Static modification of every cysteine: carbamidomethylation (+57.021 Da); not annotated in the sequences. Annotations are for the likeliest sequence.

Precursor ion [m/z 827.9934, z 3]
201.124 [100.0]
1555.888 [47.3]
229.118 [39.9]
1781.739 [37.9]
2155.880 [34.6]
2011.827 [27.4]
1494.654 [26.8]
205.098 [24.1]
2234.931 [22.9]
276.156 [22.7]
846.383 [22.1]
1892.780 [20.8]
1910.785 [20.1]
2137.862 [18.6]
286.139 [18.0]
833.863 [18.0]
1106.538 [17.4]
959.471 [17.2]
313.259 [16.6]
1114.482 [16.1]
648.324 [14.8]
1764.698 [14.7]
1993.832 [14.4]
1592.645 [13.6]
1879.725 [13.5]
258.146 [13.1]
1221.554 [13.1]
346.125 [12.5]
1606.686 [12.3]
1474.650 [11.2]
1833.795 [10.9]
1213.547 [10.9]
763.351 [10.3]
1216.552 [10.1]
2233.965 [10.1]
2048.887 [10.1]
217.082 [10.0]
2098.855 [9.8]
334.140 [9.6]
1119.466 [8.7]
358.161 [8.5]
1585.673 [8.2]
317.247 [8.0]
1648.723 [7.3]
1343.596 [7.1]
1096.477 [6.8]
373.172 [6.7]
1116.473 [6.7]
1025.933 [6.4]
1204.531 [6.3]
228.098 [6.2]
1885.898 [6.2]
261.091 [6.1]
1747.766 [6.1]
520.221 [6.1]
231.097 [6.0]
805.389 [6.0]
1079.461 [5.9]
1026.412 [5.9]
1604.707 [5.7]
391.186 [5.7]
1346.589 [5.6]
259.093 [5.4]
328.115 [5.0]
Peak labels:
y2: 276.16
y3: 391.19
y4: 520.22
y5: 648.32
y6: 763.35
y9: 1204.53
y13: 1592.65
y15: 1764.70
y16: 1879.73
b2: 229.12
b3: 286.14
b4: 373.17
y7-H3PO4: 846.38
y8-H3PO4: 959.47
y9-H3PO4: 1106.54
y10-H3PO4: 1221.55
y13-H3PO4: 1494.65
y15-H3PO4 2+: 833.86
y16-H3PO4: 1781.74
y17-H3PO4: 1910.79
y18-H3PO4: 2011.83
y19-H3PO4: 2098.86
y20-H3PO4: 2155.88
b19-H3PO4: 1993.83
b21-H3PO4 2+: 1119.47
a2: 201.12
a3: 258.15
internal-TD: 217.08
internal-TE: 231.10
internal-TED-H2O: 328.12
internal-TED: 346.13
Best hit: DLGSTEDGDGTDDFLT(ph)DKEDEK, secure, 99%
Monoisotopic mass: 2480.9592 Da
Precursor error: -0.3 ppm
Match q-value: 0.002
Protein: Surfeit locus protein 2 (SURF2, Q15527)
Protein positions: 180-201
Taxon: Homo sapiens
Observed mass: 2480.958 Da
Order not fixed by the main ion series: D1-L2, T5-E6, G8-D9, G10-D13, F14-T16, E21-K22

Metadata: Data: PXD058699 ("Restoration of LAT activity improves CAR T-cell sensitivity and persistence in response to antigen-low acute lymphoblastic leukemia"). Organism: Homo sapiens. Enzyme: trypsin. Measured on Q Exactive HF-X. Peaks come from MaxQuant's processed lists, in which most multiply charged fragments are given as 1+.